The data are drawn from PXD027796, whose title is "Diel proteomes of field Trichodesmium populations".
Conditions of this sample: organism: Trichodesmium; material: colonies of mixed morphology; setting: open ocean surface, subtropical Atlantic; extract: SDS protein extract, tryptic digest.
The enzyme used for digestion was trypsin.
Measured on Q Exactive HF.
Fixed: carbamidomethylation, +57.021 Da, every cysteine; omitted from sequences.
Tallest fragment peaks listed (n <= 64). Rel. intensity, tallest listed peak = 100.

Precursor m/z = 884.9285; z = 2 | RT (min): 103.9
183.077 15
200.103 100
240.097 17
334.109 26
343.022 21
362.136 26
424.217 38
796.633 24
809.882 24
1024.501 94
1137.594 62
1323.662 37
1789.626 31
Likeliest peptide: AQVM[Oxidation]DALSSQANIGGYK (90%)
Modified residues: oxidation on M4
Precursor mass error: -2.1 ppm
Explained intensity: 77%
Explained peaks: 183.08 -> b2-NH3; 200.10 -> b2; 334.11 -> M[Oxidation]DA internal; 362.14 -> VM[Oxidation]D internal; 424.22 -> y4; 1024.50 -> y10; 1137.59 -> y11; 1323.66 -> y13